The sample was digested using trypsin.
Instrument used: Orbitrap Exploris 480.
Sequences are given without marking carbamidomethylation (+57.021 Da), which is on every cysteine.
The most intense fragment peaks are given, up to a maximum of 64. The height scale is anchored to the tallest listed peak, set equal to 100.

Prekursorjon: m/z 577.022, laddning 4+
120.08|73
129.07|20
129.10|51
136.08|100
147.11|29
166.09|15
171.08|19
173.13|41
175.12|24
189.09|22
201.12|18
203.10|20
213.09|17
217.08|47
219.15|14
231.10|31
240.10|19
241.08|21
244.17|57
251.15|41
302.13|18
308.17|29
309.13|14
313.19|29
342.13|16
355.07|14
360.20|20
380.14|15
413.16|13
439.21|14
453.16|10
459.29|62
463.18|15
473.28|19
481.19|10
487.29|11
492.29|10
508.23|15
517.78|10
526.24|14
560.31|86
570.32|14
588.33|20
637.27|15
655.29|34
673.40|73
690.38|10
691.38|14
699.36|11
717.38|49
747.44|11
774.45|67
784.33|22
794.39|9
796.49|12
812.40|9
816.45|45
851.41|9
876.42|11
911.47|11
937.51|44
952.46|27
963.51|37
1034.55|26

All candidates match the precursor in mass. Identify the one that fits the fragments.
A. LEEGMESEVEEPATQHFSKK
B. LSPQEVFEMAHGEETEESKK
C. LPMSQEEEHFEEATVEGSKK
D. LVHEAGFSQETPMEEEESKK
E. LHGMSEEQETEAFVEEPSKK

E = LHGMSEEQETEAFVEEPSKK.

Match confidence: 99%
Identified fragments: immonium F = 120.08, y1-H2O = 129.10, y1 = 147.11, b2 = 251.15, int TEA = 302.13, b3 = 308.17, int PSK = 313.19, b4 = 439.21, y4 = 459.29, b5-H2O = 508.23, y9(2+) = 517.78, b5 = 526.24, y5-H2O = 570.32, y5 = 588.33, b6-H2O = 637.27, b6 = 655.29, y6-H2O = 699.36, y6 = 717.38, b7 = 784.33, y7 = 816.45, y8 = 963.51, y9 = 1034.55